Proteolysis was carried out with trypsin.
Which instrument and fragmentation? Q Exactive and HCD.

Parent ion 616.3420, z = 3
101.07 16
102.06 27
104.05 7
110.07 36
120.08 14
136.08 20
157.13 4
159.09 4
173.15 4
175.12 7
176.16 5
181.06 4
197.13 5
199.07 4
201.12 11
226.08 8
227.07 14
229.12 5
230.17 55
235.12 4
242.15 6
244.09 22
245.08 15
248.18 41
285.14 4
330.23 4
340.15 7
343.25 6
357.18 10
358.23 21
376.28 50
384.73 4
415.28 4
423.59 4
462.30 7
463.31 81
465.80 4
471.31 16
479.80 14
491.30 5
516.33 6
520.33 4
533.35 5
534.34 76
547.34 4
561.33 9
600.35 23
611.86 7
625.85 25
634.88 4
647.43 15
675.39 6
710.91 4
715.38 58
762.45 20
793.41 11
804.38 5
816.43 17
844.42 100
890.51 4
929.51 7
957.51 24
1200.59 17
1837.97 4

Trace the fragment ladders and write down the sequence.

The neutral mass is 1846.004 Da for the 3+ precursor at m/z 616.3420.

y ions, from the C-terminus, starting at water plus a proton (19.018):
y1 376.28: +357.26 = K(+229.16)
y2 463.31: +87.03 = S
y3 534.34: +71.03 = A
y4 647.43: +113.09 = L/I
y5 762.45: +115.02 = D
y6 890.51: +128.06 = Q
Intact peptide (MH+) less the final y ion: 956.50 = a gap (residues unknown)

The b series goes from the N-terminus, and its starting value is a proton (1.007):
b1 358.23: +357.22 = Q with the terminal +229.16
b2 471.31: +113.08 = L/I
b3 600.35: +129.04 = E
b4 715.38: +115.03 = D
b5 844.42: +129.04 = E
b6 957.51: +113.09 = L/I
b8 1200.59: +243.08 = possibly D + Q, or E + N (order not shown)

The peptide matched here is [+229.1629]-QLEDELQDLASK[+229.1629]; its mass is calculated as 1846.009 Da. The mass differences alone cannot distinguish L from I.

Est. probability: 99%
Matched peaks:
844.42: b_5
463.31: y_2
534.34: y_3
715.38: b_4
230.17: tag ion
376.28: y_1
102.06: imm. E
957.51: b_6
600.35: b_3
244.09: QD internal
358.23: b_1
762.45: y_5
1200.59: b_8
816.43: a_5
471.31: b_2
101.07: imm. Q
245.08: ED internal
647.43: y_4
227.07: ED-H2O internal
201.12: DL-CO internal
357.18: LQD internal
929.51: a_6
242.15: LQ internal
516.33: y_3-H2O
229.12: DL internal
890.51: y_6
330.23: a_1